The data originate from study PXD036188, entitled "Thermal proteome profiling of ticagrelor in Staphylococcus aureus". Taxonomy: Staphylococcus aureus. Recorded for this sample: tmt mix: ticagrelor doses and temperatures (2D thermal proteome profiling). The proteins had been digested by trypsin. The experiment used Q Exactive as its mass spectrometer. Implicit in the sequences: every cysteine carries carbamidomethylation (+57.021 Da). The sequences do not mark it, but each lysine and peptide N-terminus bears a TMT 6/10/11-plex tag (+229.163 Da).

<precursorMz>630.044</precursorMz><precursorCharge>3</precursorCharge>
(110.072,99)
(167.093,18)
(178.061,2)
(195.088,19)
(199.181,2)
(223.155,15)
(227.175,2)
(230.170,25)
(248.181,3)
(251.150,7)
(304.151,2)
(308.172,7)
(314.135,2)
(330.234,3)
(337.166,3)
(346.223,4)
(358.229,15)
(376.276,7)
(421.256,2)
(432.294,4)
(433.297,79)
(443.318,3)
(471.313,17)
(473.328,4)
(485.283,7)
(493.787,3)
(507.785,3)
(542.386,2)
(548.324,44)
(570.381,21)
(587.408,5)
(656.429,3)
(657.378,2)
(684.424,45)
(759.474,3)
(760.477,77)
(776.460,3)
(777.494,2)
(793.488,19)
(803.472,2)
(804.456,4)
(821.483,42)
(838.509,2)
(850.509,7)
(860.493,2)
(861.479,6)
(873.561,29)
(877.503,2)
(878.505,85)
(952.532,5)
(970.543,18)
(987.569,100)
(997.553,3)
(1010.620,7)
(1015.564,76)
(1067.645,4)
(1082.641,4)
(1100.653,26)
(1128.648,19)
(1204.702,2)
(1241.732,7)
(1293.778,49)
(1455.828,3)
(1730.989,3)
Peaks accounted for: y1 = 376.276 | y2 = 433.297 | y3 = 548.324 | y5 = 760.477 | y6 = 873.561 | y7 = 1010.620 | y8 = 1067.645 | y9 = 1204.702 | b1 = 358.229 | b2 = 471.313 | b3 = 570.381 | b4 = 684.424 | b5 = 821.483 | b6 = 878.505 | b7 = 1015.564 | b8 = 1128.648 | b9 = 1241.732 | b11 = 1455.828 | b5-H2O = 803.472 | b5-NH3 = 804.456 | b6-H2O = 860.493 | b6-NH3 = 861.479 | b7-H2O = 997.553 | a1 = 330.234 | a2 = 443.318 | a3 = 542.386 | a4 = 656.429 | a5 = 793.488 | a6 = 850.509 | a7 = 987.569 | a8 = 1100.653 | internal-HG-CO = 167.093 | internal-HG = 195.088 | internal-IL-CO = 199.181 | internal-HI-CO = 223.155 | internal-IL = 227.175 | internal-HI = 251.150 | internal-GHI = 308.172 | internal-GHIL = 421.256 | imm. H = 110.072 | whole tag = 230.170
Call: QLVNHGHILVDGK, almost certain, 99%
Formula: C79[13C]8H144N22[15N]2O22 | Calculated mass: 1887.1096 Da | Bond coverage: 12 of 12 | Source protein: Small ribosomal subunit protein uS4 (rpsD, P66562) | Precursor neutral mass: 1887.110 Da